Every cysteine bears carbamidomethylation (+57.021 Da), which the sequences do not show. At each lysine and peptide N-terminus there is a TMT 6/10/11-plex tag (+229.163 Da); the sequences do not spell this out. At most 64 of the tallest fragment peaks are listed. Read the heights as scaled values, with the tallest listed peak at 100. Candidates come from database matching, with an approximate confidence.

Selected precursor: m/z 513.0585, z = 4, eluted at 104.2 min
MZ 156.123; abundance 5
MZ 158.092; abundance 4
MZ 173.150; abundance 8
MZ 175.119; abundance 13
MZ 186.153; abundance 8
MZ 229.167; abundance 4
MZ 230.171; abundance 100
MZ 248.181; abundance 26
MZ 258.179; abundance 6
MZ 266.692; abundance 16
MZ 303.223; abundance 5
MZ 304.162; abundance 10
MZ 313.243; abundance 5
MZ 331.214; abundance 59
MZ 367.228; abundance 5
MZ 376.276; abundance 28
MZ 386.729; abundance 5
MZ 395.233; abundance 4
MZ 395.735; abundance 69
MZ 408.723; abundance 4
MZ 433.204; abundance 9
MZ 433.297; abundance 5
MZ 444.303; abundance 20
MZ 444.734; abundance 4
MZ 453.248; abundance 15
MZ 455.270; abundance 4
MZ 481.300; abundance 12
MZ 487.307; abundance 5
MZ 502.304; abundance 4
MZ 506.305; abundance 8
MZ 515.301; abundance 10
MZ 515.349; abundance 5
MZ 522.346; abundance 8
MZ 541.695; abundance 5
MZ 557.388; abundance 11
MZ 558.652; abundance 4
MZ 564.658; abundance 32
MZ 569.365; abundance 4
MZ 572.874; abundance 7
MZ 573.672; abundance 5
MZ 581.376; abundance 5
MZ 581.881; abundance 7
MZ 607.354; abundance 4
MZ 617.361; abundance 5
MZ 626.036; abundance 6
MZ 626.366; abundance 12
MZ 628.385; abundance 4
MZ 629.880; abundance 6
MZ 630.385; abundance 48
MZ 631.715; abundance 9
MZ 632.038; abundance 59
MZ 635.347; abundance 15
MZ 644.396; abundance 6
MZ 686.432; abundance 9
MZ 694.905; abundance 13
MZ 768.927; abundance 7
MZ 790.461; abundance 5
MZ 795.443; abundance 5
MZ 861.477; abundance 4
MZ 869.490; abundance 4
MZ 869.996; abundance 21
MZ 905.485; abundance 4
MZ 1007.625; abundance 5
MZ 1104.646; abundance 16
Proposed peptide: TLIEKTN[Deamidated]EERK (very strong, 99%)
Elemental formula: C81[13C]12H160N19[15N]3O28
Monoisotopic mass: 2048.2086 Da
Share of listed intensity explained: 55%
Source protein: Clusterin (CLU, P10909)
Protein positions: 58-68
Neutral mass: 2048.205 Da
Order not shown by the fragments: none
Identified fragments: y1 376.276, y2^2 266.692, y4 790.461, y4^2 395.735, y5 905.485, y5^2 453.248, y7^3 455.270, y10^3 573.672, b1 331.214, b2 444.303, b3 557.388, b4 686.432, b5^2 522.346, b6^2 572.874, b7^2 630.385, b8^2 694.905, b10^3 558.652, y2-17 515.349, y2-17^2 258.179, y3-17 644.396, y4-18^2 386.729, y5-17^2 444.734, a1 303.223, internal EK 487.307, intact tag 230.171

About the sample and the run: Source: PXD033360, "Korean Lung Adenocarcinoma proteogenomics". Source species: Homo sapiens. Conditions of this sample: material: lung tissue; clinical group: never-smoker lung adenocarcinoma without EGFR or ALK alteration; extract: tryptic peptides, high-pH reversed-phase fraction, global proteome; fraction: 24. The sample was digested using trypsin. The spectra come from Q Exactive, and fragmentation was by HCD.